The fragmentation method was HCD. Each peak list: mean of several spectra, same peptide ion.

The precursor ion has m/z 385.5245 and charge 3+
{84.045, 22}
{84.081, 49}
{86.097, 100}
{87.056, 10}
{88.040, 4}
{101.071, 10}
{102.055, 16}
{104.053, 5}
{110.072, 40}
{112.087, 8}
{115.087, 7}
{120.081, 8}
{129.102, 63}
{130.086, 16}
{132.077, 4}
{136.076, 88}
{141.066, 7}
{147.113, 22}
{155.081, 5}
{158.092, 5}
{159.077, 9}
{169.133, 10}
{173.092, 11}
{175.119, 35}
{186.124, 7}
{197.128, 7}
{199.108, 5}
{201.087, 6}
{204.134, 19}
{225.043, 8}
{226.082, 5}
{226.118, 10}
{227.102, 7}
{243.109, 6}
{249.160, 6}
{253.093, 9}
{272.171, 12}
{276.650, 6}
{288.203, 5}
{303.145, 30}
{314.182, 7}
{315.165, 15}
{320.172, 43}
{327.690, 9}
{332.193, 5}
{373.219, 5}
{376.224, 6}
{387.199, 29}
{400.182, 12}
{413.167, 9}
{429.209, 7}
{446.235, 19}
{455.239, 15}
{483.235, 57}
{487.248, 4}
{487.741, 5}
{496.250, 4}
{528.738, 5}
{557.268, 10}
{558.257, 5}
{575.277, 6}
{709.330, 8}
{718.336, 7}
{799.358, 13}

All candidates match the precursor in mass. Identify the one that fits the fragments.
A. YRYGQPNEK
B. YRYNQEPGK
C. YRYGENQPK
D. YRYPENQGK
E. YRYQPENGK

Answer: D
b and y ions matched to peaks: 5 for A, 5 for B, 4 for C, 9 for D and 5 for E.

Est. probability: 99%
Matched peaks:
Imm-E-H2O 84.045
Imm-K-NH3 84.081
Imm-N 87.056
Imm-Q 101.071
Imm-E 102.055
Imm-R-NH3 112.087
y1-H2O 129.102
y1-NH3 130.086
Imm-Y 136.076
y1 147.113
y2-H2O 186.124
y2 204.134
b2-NH3 303.145
y3-H2O 314.182
y3-NH3 315.165
b2 320.172
y3 332.193
y4-NH3 429.209
y4 446.235
a3 455.239
b3 483.235
y8-H2O++ 487.248
y8-NH3++ 487.741
y8++ 496.250
y5-H2O 557.268
y5-NH3 558.257
y5 575.277
b5 709.330